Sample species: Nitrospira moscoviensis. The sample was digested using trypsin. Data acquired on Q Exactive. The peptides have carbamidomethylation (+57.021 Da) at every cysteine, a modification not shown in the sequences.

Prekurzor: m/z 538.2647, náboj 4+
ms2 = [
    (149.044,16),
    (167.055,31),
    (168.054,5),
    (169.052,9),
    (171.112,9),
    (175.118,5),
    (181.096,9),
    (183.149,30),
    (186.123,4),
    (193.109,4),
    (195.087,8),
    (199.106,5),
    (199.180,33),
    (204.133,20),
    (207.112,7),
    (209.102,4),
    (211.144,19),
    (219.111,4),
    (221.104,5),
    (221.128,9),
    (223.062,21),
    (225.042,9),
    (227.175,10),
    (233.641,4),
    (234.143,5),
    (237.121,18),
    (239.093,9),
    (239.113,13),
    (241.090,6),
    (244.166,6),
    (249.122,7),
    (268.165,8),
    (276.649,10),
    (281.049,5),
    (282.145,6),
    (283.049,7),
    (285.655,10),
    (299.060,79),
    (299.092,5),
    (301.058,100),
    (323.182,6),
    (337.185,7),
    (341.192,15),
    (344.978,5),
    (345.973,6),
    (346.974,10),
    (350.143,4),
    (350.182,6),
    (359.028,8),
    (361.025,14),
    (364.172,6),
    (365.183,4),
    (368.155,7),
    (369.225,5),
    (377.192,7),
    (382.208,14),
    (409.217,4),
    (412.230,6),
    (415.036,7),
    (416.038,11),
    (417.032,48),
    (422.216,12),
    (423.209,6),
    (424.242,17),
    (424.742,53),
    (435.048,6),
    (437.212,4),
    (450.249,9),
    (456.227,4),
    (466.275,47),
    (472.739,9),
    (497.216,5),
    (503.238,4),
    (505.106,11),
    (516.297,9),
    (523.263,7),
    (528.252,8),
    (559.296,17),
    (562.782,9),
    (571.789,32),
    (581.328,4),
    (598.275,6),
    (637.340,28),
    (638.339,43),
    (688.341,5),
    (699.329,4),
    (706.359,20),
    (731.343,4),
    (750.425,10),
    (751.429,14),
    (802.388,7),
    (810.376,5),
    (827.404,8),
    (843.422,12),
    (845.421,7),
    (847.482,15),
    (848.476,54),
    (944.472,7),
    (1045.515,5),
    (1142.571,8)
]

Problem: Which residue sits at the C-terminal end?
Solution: K, that is, lysine.

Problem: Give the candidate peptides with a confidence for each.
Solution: KTHTFETYPTTHFFAHGK
Confidence: 0.99
Close rivals: -

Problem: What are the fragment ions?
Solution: 186.123 (y2-H2O+), 204.133 (y2+), 323.182 (y3-H2O+), 341.192 (y3+), 350.182 (b3-NH3+), 364.172 (b6-NH3++), 412.230 (y4+), 422.216 (y7++), 423.209 (b7++), 450.249 (b4-H2O+), 472.739 (y8++), 523.263 (y9++), 559.296 (y5+), 562.782 (y10-H2O++), 571.789 (y10++), 706.359 (y6+), 827.404 (b7-H2O+), 843.422 (y7+), 944.472 (y8+), 1045.515 (y9+), 1142.571 (y10+)
Probably co-isolated: ILPLGNPPPR/2 at m/z 537.32, with 175.118 (y1+), 227.175 (b2+), 369.225 (y3+), 466.275 (y4+), 637.340 (y6+), 750.425 (y7+)